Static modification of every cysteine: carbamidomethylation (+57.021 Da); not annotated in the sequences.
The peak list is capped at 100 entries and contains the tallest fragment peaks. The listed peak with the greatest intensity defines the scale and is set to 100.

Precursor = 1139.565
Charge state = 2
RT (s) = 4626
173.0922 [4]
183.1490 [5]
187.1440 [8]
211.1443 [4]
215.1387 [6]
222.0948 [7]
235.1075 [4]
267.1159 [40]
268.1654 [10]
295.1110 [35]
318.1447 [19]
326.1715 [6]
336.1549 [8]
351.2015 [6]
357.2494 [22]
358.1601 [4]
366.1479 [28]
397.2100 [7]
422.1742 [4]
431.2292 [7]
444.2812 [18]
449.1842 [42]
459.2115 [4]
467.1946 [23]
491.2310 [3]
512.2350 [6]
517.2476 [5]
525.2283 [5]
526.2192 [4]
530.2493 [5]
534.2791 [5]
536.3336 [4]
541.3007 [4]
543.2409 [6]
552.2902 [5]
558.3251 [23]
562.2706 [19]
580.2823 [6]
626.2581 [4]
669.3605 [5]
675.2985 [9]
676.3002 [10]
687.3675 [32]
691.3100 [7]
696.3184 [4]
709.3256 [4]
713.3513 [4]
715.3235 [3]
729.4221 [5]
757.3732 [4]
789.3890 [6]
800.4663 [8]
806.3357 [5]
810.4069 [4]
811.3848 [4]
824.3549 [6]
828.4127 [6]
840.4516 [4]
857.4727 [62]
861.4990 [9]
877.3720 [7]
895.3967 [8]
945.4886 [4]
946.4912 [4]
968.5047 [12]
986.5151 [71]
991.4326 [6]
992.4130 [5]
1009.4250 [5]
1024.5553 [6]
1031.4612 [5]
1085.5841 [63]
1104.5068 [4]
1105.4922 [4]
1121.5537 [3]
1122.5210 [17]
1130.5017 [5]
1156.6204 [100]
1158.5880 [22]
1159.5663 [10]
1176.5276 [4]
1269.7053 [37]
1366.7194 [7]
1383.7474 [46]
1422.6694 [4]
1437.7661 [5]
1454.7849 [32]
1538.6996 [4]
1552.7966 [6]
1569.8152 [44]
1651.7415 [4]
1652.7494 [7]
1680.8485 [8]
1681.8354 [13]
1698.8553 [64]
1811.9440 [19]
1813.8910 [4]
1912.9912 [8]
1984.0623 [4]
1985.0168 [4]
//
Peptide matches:
#1 MYATIEDANLAVEGIENSPIK	confident
Chemical formula: C99H160N24O35S; Monoisotopic mass: 2277.1199 Da; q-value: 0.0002; From protein: Putative RagB/SusD domain protein (PBR_0605, D8DZJ9); Position in protein: 112-132; Taxon: Segatella baroniae
Peak labels:
173.0922 internal-AT
183.1490 internal-PI-28
187.1440 internal-TI-28
211.1443 internal-PI
215.1387 internal-TI
235.1075 internal-YA
267.1159 a2
295.1110 b2
318.1447 internal-YAT-18
336.1549 internal-YAT
357.2494 y3
358.1601 internal-IED
366.1479 b3
444.2812 y4
449.1842 b4-18
459.2115 internal-TIED
467.1946 b4
541.3007 y5-17
558.3251 y5
562.2706 b5-18
580.2823 b5
669.3605 y6-18
687.3675 y6
691.3100 b6-18
709.3256 b6
806.3357 b7-18
824.3549 b7
840.4516 y8-17
857.4727 y8
877.3720 b8-18
968.5047 y9-18
986.5151 y9
1009.4250 b9
1085.5841 y10
1104.5068 b10-18
1105.4922 b10-17
1122.5210 b10
1156.6204 y11
1176.5276 b11-17
1269.7053 y12
1366.7194 y13-17
1383.7474 y13
1437.7661 y14-17
1454.7849 y14
1552.7966 y15-17
1569.8152 y15
1680.8485 y16-18
1681.8354 y16-17
1698.8553 y16
1811.9440 y17
1912.9912 y18

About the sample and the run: The sample originates from Segatella baroniae B14. The sample: strain: B14; material: cells; medium: M2-B. The protease used was trypsin. The measurements used Q Exactive HF as the mass spectrometer and HCD for fragmentation.